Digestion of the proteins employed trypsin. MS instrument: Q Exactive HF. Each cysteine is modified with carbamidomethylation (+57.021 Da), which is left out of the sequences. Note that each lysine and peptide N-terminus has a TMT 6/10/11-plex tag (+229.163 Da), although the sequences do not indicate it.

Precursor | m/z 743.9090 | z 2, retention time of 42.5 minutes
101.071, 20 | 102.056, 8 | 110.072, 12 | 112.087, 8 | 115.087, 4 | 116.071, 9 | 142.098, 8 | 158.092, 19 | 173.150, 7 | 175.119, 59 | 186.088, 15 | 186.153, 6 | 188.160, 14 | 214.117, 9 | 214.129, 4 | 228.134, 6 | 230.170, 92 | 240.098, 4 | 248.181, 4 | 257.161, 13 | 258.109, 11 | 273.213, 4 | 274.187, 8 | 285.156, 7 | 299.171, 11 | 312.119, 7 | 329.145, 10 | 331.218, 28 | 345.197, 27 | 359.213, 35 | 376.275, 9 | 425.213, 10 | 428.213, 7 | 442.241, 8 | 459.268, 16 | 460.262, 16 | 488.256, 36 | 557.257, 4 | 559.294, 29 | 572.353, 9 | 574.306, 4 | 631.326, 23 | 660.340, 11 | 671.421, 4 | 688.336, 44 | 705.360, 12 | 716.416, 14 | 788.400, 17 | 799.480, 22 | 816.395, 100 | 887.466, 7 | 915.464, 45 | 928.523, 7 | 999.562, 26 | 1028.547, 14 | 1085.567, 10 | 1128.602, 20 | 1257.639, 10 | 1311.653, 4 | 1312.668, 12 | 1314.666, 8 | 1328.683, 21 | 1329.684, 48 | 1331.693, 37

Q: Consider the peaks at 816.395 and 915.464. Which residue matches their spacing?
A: Between the peaks lies a gap of 99.069, matching valine (V), for which the residue mass is 99.068.

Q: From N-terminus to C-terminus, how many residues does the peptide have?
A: 11 residues long.

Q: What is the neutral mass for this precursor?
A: Multiplying (m/z − 1.00728) by 2 gives a neutral mass of 1485.803 Da.

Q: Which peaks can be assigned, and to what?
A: 101.071: immonium Q, 102.056: immonium E, 112.087: immonium R-NH3, 158.092: y1-NH3+, 175.119: y1+, 186.088: internal GQ, 228.134: internal QV, 230.170: intact tag, 240.098: internal EQ-H2O, 257.161: y2-NH3+, 258.109: internal EQ, 274.187: y2+, 285.156: internal GQV, 299.171: internal IGQ, 329.145: internal AEQ, 331.218: a1+, 359.213: b1+, 428.213: internal AEQV, 442.241: y4-NH3+, 459.268: y4+, 460.262: a2+, 488.256: b2+, 559.294: b3+, 572.353: y5+, 660.340: a4+, 671.421: y6+, 688.336: b4+, 788.400: a5+, 799.480: y7+, 816.395: b5+, 887.466: a6+, 915.464: b6+, 928.523: y8+, 999.562: y9+, 1028.547: b7+, 1085.567: b8+, 1128.602: y10+

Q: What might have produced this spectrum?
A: EEAEQVIGQVR
Est. probability: 0.99